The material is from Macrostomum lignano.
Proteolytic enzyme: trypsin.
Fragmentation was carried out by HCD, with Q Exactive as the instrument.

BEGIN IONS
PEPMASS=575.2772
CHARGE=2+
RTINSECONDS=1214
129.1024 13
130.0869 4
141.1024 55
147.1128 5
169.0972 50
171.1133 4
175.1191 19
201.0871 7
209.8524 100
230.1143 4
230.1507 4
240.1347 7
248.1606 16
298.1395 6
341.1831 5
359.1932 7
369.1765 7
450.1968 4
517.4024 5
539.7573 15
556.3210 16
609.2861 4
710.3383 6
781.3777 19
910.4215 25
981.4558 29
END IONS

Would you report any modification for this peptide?
No modification to report.

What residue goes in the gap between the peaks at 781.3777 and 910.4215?
The gap is 129.0438, which matches glutamate (E), residue mass 129.0426.

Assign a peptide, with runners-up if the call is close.
APAEATTMETK [very high]

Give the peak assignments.
y1 = 147.1128; y2 = 248.1606; y5 = 609.2861; y6 = 710.3383; y7 = 781.3777; y8 = 910.4215; y9 = 981.4558; y10^2 = 539.7573; b2 = 169.0972; b3 = 240.1347; b4 = 369.1765; y1-H2O = 129.1024; y1-NH3 = 130.0869; y2-H2O = 230.1507; y3-H2O = 359.1932; a2 = 141.1024; a4 = 341.1831; internal-AE = 201.0871; internal-PAE = 298.1395

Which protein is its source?
Vitellogenin domain-containing protein (BOX15_Mlig024341g3, A0A267GF58), residues 123 to 133 (not unique: other genes encoding it, 4).

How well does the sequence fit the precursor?
The calculated value is m/z 575.2764, and the resulting error is +1.3 ppm.

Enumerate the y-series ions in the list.
y1, y2, y5, y6, y7, y8, y9 and y10.

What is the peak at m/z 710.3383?
m/z 710.3383 is identified as y6, representing the last 6 residues (TTMETK), charge 1+.